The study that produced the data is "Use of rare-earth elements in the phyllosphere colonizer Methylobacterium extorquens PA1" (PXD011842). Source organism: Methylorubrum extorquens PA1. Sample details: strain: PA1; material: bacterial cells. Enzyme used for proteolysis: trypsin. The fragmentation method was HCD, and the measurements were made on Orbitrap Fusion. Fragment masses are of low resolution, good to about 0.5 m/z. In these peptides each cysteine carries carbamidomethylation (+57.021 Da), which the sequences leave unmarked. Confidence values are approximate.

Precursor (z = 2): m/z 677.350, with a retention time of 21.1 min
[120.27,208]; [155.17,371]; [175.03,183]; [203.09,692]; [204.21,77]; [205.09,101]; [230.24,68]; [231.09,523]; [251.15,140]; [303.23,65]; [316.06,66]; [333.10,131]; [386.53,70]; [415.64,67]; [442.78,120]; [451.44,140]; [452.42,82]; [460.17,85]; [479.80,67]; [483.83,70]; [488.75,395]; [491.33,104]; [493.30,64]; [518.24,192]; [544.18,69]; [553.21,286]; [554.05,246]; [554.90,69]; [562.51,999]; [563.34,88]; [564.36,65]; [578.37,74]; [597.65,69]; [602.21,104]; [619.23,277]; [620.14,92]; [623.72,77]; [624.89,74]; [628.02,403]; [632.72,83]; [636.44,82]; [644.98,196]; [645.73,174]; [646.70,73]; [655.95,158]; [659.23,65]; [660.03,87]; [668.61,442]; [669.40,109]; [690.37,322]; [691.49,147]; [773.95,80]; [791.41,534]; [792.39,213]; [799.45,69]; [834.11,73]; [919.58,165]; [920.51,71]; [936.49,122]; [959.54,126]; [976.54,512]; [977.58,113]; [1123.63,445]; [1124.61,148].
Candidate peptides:
1. VMFGQTATNTKR (99%)
Mods: none
Chemical formula: C57H96N18O18S
Explained intensity: 63%
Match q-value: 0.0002
Peaks accounted for: 175.03 y1, 203.09 a2, 231.09 b2, 303.23 y2, 460.17 y8(2+), 479.80 y9-H2O(2+), 488.75 y9(2+), 518.24 y4, 562.51 y10(2+), 602.21 y5-NH3, 619.23 y5, 620.14 y5 iso1, 628.02 y11(2+), 668.61 parent-H2O(2+), 690.37 y6, 691.49 y6 iso1, 791.41 y7, 792.39 y7 iso1, 919.58 y8, 920.51 y8 iso1, 959.54 y9-NH3, 976.54 y9, 977.58 y9 iso1, 1123.63 y10, 1124.61 y10 iso1